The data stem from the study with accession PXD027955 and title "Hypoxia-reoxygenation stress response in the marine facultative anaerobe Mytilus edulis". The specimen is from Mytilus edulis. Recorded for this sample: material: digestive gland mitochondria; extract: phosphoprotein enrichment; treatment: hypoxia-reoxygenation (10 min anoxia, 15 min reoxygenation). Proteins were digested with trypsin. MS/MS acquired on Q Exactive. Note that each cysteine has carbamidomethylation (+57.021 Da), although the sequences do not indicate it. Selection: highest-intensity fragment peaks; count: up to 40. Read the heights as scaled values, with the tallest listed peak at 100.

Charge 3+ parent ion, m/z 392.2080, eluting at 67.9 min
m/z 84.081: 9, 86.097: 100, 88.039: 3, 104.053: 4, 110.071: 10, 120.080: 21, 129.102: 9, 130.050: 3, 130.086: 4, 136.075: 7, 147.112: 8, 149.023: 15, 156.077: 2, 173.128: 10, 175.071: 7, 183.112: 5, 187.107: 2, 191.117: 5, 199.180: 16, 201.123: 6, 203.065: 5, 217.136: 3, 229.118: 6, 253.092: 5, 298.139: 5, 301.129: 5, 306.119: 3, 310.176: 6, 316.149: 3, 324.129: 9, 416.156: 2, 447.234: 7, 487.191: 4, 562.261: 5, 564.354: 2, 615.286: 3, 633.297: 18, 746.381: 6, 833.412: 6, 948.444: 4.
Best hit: LLDSLADHYK
Conf.: high, 99%
Modifications: none
Error: -0.7 ppm
Matched intensity: 83%
Protein's organism: Mytilus edulis
Precursor neutral mass: 1173.602 Da
Residues the ladder does not order: none
What each peak is: 84.081 = immonium K-NH3, 86.097 = immonium L/I, 88.039 = immonium D, 110.071 = immonium H, 129.102 = y1-H2O, 130.086 = y1-NH3, 136.075 = immonium Y, 147.112 = y1, 173.128 = internal-SL-CO, 175.071 = internal-DS-CO, 183.112 = internal-SL-H2O, 199.180 = a2, 201.123 = internal-SL, 203.065 = internal-DS, 229.118 = internal-LD, 253.092 = internal-DH, 298.139 = internal-LDS-H2O, 301.129 = internal-HY, 310.176 = y2, 316.149 = internal-LDS, 324.129 = internal-ADH, 416.156 = internal-DHY, 447.234 = y3, 487.191 = internal-ADHY, 562.261 = y4, 615.286 = y5-H2O, 633.297 = y5, 746.381 = y6, 833.412 = y7, 948.444 = y8